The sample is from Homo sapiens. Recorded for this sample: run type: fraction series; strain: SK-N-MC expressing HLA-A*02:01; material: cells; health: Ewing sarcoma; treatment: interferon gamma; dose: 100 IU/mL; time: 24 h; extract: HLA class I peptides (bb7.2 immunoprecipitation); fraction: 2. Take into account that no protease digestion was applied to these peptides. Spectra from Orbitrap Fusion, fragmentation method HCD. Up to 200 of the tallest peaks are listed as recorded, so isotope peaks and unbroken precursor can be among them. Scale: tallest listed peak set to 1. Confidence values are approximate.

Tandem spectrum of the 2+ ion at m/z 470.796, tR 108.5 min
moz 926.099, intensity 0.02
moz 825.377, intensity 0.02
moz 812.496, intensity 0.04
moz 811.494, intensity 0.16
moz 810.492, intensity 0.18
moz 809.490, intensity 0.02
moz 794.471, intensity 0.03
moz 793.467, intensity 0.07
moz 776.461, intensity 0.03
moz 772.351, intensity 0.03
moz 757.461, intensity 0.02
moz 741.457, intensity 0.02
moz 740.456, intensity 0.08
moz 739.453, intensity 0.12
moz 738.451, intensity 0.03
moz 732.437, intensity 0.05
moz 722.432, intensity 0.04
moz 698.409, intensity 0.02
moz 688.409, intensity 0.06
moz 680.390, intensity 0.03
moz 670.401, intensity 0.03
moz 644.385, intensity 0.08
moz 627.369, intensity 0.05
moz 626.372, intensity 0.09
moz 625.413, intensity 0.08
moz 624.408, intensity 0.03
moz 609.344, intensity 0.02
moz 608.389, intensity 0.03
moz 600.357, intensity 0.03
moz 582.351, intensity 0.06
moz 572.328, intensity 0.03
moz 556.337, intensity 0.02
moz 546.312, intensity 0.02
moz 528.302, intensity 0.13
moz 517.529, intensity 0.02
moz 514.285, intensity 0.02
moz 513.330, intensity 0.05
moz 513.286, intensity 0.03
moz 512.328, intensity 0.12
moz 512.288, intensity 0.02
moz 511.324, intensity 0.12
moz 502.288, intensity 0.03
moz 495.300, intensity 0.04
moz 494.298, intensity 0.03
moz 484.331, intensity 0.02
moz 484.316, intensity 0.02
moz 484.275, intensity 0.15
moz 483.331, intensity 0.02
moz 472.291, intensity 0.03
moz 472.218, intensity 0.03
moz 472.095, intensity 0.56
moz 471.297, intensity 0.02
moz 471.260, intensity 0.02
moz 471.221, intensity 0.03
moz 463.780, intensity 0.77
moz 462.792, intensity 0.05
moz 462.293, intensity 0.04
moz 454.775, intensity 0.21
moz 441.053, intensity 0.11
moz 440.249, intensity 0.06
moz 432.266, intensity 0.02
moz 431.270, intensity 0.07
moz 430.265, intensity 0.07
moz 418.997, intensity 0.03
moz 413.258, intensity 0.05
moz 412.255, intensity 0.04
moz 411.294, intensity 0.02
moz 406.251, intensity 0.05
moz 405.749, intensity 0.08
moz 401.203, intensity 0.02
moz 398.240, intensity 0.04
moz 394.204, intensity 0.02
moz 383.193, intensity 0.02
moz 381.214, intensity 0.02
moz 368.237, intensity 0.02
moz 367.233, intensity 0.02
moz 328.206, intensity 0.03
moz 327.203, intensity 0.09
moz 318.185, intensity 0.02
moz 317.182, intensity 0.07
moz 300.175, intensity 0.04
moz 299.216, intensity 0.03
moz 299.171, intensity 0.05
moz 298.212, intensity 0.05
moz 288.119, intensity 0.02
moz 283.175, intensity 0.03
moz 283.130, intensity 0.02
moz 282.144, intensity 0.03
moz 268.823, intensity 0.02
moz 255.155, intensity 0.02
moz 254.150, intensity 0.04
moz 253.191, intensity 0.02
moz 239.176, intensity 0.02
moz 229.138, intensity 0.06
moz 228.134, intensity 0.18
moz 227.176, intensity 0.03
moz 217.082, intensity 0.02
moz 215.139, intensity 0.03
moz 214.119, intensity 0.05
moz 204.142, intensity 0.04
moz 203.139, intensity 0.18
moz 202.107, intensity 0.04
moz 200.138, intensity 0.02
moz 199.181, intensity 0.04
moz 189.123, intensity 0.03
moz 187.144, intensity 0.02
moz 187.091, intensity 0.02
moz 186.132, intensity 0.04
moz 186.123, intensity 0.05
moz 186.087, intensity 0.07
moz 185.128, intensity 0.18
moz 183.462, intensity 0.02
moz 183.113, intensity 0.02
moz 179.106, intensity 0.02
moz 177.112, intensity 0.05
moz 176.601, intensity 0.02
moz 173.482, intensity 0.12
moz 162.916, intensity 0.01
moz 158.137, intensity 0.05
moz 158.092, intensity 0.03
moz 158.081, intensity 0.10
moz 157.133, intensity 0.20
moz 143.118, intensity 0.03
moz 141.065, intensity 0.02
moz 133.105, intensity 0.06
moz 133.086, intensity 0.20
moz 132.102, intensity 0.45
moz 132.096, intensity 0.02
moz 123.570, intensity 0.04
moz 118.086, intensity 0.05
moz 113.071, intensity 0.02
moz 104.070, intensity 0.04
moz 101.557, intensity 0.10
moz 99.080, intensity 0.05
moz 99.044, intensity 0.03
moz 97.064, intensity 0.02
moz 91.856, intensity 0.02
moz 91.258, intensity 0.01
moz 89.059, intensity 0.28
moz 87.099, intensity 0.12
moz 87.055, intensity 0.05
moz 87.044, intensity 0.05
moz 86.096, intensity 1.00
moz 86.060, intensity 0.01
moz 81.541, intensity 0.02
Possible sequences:
- ALINVLNAL, confident, 99%
Mods: none
Chemical formula: C43H77N11O12
Matched intensity: 31%
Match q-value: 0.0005
Protein: Kinesin-like protein KIF18B (KIF18B, Q86Y91)
Observed mass: 939.577 Da
Stretches of unproven order: A1-L2
Labelled peaks: 86.096 = immonium L/I, 87.055 = immonium N, 87.099 = immonium L/I+i, 132.102 = y1, 133.105 = y1+i, 157.133 = a2, 158.137 = a2+i, 185.128 = b2, 186.132 = b2+i, 203.139 = y2, 204.142 = y2+i, 298.212 = b3, 299.171 = y3-H2O, 317.182 = y3, 318.185 = y3+i, 327.203 = internal INV, 328.206 = internal INV+i, 398.240 = internal VLNA, 412.255 = b4, 430.265 = y4, 483.331 = a5, 494.298 = b5-NH3, 511.324 = b5, 624.408 = b6, 738.451 = b7, 809.490 = b8